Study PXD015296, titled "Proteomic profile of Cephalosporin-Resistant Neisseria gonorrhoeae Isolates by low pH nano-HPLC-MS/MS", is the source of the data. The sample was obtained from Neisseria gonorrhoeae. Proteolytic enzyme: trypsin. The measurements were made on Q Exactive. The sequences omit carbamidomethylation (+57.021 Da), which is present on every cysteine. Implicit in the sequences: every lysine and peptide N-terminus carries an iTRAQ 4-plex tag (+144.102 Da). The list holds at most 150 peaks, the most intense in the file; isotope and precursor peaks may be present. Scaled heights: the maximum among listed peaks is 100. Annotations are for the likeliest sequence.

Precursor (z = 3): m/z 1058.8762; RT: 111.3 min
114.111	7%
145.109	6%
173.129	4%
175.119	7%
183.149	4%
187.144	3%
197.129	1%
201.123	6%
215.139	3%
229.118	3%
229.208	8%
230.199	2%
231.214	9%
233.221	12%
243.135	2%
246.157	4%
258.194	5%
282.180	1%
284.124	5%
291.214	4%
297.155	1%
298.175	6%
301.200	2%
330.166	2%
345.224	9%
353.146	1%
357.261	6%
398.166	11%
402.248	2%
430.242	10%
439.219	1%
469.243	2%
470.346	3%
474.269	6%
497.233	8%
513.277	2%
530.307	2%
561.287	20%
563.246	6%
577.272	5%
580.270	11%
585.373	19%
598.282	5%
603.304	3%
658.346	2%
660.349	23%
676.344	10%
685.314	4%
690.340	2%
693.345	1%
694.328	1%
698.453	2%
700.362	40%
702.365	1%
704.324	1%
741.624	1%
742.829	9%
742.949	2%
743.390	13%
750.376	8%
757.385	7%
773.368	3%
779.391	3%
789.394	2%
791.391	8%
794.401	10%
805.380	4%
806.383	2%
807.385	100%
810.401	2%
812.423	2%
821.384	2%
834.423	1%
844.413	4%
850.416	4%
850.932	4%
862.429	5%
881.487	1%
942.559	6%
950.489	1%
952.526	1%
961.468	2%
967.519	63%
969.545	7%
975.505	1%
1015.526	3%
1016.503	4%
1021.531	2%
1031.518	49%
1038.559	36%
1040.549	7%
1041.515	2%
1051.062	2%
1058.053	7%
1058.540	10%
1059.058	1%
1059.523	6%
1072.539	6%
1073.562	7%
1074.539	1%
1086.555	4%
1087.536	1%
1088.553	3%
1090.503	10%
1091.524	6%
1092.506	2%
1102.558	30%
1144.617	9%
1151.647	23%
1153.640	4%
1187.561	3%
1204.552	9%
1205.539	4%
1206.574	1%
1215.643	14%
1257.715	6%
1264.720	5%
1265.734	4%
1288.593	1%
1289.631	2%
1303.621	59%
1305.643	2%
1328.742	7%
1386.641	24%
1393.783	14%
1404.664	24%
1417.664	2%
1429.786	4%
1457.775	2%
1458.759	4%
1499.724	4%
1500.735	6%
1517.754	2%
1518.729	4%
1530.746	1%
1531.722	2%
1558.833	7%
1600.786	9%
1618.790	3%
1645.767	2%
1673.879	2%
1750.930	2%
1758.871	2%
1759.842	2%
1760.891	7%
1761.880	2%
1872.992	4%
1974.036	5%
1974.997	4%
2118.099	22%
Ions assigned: 175.119 -> y1 +R | 345.224 -> y3 +GL | 474.269 -> y4 +E | 603.304 -> y5 +E | 821.384 -> y7 +AM(+15.99) | 1031.518 -> y9 +PI | 1102.558 -> y10 +A | 1215.643 -> y11 +I | 1328.742 -> y12 +L | 1457.775 -> y13 +E | 301.200 -> b2 +GV | 430.242 -> b3 +E | 561.287 -> b4 +M | 660.349 -> b5 +V | 807.385 -> b6 +M(+15.99) | 961.468 -> b8 +PG | 1090.503 -> b9 +E | 1204.552 -> b10 +N | 1303.621 -> b11 +V | 1404.664 -> b12 +T | 1517.754 -> b13 +I | 1618.790 -> b14 +T | 757.385 -> y7-CH4SO | 967.519 -> y9-CH4SO | 1038.559 -> y10-CH4SO | 1151.647 -> y11-CH4SO | 1264.720 -> y12-CH4SO | 743.390 -> b6-CH4SO | 1386.641 -> b12-H2O | 1499.724 -> b13-H2O | 1500.735 -> b13-NH3 | 1600.786 -> b14-H2O | 402.248 -> a3 | 779.391 -> a6 | 173.129 -> VT-CO internal | 187.144 -> TI-CO internal | 197.129 -> TI-H2O internal | 201.123 -> VT internal | 215.139 -> TI internal | 229.118 -> VE internal | 243.135 -> EL internal | 282.180 -> IAP internal | 284.124 -> PGE internal | 330.166 -> TVE internal | 398.166 -> PGEN internal | 497.233 -> PGENV internal | 598.282 -> PGENVT internal | 145.109 -> intact tag | 114.111 -> reporter | 1265.734 -> y12-CH4SO isotope
Interpretation: GVEMVM(+15.99)PGENVTITVELIAPIAM(+15.99)EEGLR (strong); GVEM(+15.99)VMPGENVTITVELIAPIAM(+15.99)EEGLR (very weak)
These differ only in where the modification sits.
Modified residues: oxidation on M6 and oxidation on M23
Chemical formula: C134[13C]3H232N33[15N]O45S3
Matched intensity: 59%
Cleavages seen: 22 of 27
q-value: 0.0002
Order not shown by the fragments: G1-V2, P7-G8, P20-I21, A22-M23, G26-L27